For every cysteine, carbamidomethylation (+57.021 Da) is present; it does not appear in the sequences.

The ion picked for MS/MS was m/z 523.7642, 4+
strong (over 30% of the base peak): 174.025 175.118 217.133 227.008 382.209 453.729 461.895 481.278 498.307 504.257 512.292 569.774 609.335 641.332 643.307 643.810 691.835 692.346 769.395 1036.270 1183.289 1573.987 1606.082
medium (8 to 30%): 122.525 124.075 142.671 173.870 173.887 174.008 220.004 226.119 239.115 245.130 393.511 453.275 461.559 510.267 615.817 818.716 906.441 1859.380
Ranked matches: {"VPQGVQTPFMTHQEHSIR": "confident, 98%"}
Theoretical neutral mass: 2091.0320 Da
Precursor mass error: -2.1 ppm
Backbone bonds with an ion: 12 of 17
Source protein: Lysine-specific demethylase 9 (RSBN1, Q5VWQ0)
Residues: 329-346
Organism: Homo sapiens
Order not fixed by the main ion series: V1-G4, H15-I17
Ion assignments: y1 = 175.12, internal PF-CO = 217.13, internal PQ = 226.12, internal TH = 239.12, internal PF = 245.13, b4 = 382.21, y7^2+ = 453.73, y11^3+ = 461.56, y11^3+ isotope = 461.90, b5 = 481.28, y8^2+ = 504.26, internal PQGVQ = 510.27, y4 = 512.29, y9^2+ = 569.77, b6 = 609.34, y5 = 641.33, y10^2+ = 643.31, y10^2+ isotope = 643.81, y11^2+ = 691.84, y6 = 769.40, y7 = 906.44

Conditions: Sample source (organism): Homo sapiens. Sample details: strain: HEK 293T; material: cells; extract: anti-Flag immunoprecipitate. Digestion of the proteins employed trypsin. Fragmentation by HCD; spectra measured on Orbitrap Exploris 480.